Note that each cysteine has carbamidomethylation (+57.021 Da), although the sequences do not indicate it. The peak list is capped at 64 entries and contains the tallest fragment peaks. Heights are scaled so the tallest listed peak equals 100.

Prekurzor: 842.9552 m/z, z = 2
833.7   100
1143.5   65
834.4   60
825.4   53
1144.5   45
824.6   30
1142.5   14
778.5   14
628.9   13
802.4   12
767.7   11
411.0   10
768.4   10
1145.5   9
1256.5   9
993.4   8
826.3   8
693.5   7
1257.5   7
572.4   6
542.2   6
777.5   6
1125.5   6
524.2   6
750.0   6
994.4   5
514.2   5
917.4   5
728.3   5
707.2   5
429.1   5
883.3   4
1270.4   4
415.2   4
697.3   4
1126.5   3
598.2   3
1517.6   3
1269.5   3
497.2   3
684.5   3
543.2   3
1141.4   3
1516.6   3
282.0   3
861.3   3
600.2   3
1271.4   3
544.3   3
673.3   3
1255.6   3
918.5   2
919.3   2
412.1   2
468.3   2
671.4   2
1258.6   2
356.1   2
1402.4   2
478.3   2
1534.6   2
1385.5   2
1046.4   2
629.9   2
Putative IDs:
#1 EGLELPEDEEEK[+4.0251]K[+4.0251]K[+4.0251]	almost certain, 99%
Modified residues: a SILAC label on K12, a SILAC label on K13 and a SILAC label on K14
Molecular formula: C71H105[2H]12N17O29
Monoisotopic mass: 1683.8956 Da
Precursor mass error: +0.1 ppm
Bonds covered: 11 of 13
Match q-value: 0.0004
Observed mass: 1683.896 Da
Order not fixed by the main ion series: G2-E4
Peaks accounted for:
282.0 → b3-H2O
411.0 → b4-H2O
412.1 → b4-H2O isotope
415.2 → y3
429.1 → b4
514.2 → a5
524.2 → b5-H2O
542.2 → b5
543.2 → b5 isotope
572.4 → y9++
628.9 → y10++
673.3 → y5
767.7 → b13++
768.4 → b7
778.5 → y13++
802.4 → y6
833.7 → p-H2O++
883.3 → b8
917.4 → y7
918.5 → y7 isotope
1046.4 → y8
1125.5 → y9-H2O
1141.4 → b10
1143.5 → y9
1144.5 → y9 isotope
1256.5 → y10
1257.5 → y10 isotope
1270.4 → b11
1271.4 → b11 isotope
1402.4 → b12
1516.6 → b13-H2O
1517.6 → b13-NH3
1534.6 → b13

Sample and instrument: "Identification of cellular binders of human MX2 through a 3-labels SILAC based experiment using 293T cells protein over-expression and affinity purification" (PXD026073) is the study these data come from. Sample source (organism): Homo sapiens. Cleaved with trypsin. The mass spectrometer was LTQ Orbitrap Velos. MS2 resolution: low (0.5 m/z tolerance).